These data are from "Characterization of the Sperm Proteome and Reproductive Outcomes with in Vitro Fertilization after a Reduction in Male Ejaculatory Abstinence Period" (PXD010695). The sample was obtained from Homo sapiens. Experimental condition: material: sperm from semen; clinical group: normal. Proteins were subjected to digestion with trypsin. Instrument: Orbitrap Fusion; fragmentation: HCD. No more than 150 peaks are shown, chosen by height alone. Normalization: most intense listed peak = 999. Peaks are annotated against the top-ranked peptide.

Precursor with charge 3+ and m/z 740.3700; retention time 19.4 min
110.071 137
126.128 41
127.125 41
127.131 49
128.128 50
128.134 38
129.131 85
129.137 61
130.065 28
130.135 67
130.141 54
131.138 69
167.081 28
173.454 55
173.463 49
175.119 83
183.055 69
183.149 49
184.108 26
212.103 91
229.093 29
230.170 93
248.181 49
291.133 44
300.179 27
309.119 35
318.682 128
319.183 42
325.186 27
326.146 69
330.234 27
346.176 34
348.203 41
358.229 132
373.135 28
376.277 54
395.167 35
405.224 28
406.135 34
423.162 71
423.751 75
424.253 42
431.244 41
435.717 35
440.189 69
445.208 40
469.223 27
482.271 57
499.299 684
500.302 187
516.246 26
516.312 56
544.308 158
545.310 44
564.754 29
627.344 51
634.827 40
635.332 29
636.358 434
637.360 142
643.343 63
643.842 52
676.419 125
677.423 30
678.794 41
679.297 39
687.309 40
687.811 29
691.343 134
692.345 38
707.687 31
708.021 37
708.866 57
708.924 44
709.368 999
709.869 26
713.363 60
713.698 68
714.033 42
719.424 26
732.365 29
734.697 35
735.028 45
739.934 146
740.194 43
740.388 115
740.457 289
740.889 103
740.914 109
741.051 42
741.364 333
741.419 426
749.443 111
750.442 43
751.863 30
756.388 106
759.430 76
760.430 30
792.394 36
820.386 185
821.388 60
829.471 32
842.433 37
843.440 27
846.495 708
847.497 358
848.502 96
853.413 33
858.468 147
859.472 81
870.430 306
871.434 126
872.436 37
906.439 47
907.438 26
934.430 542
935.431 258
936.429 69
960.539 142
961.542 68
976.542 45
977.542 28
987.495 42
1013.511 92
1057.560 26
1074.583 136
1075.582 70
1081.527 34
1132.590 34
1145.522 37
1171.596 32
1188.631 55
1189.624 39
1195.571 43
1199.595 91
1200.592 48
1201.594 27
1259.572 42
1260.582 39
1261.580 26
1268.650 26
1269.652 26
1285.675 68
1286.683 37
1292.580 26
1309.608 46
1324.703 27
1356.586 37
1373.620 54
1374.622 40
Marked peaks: {"110.071": "immonium H", "126.128": "tag reporter", "127.125": "tag reporter", "127.131": "tag reporter", "128.128": "tag reporter", "128.134": "tag reporter", "129.131": "tag reporter", "129.137": "tag reporter", "130.135": "tag reporter", "130.141": "tag reporter", "131.138": "tag reporter", "175.119": "y1", "184.108": "int NP-CO", "212.103": "int NP", "229.093": "int NN", "230.170": "whole tag", "318.682": "y5++", "319.183": "y5++ iso1", "325.186": "int NPI", "326.146": "int NPN", "330.234": "a1", "348.203": "int PIH", "358.229": "b1", "423.751": "y7++", "424.253": "y7++ iso1", "440.189": "int NPNN", "482.271": "y4-NH3", "499.299": "y4", "500.302": "y4 iso1", "516.312": "a2", "544.308": "b2", "545.310": "b2 iso1", "627.344": "b3-CH4SO", "634.827": "y11-NH3++", "635.332": "y11-NH3++ iso1", "636.358": "y5", "637.360": "y5 iso1", "643.343": "y11++", "643.842": "y11++ iso1", "691.343": "b3", "692.345": "b3 iso1", "734.697": "parent-NH3+++", "735.028": "parent-NH3+++ iso1", "749.443": "y6", "750.442": "y6 iso1", "756.388": "b4-CH4SO", "792.394": "a4", "820.386": "b4", "821.388": "b4 iso1", "829.471": "y7-NH3", "846.495": "y7", "847.497": "y7 iso1", "848.502": "y7 iso2", "870.430": "b5-CH4SO", "871.434": "b5-CH4SO iso1", "872.436": "b5-CH4SO iso2", "906.439": "a5", "907.438": "a5 iso1", "934.430": "b5", "935.431": "b5 iso1", "936.429": "b5 iso2", "960.539": "y8", "961.542": "y8 iso1", "1057.560": "y9-NH3", "1074.583": "y9", "1075.582": "y9 iso1", "1081.527": "b7-CH4SO", "1145.522": "b7", "1171.596": "y10-NH3", "1188.631": "y10", "1189.624": "y10 iso1", "1195.571": "b8-CH4SO", "1259.572": "b8", "1260.582": "b8 iso1", "1261.580": "b8 iso2", "1268.650": "y11-NH3", "1269.652": "y11-NH3 iso1", "1285.675": "y11", "1286.683": "y11 iso1", "1309.608": "b9-CH4SO", "1356.586": "b9-NH3", "1373.620": "b9", "1374.622": "b9 iso1"}
Peptide: [+229.1629]-QWM[+15.9949]ENPNNNPIHPNLR
Reliability: very strong
Chemical formula: C93[13C]4H148N29[15N]O28S
Cleavages seen: 13 of 15
Organism: Homo sapiens
Neutral mass: 2218.088 Da
Order not fixed by the main ion series: P13-L15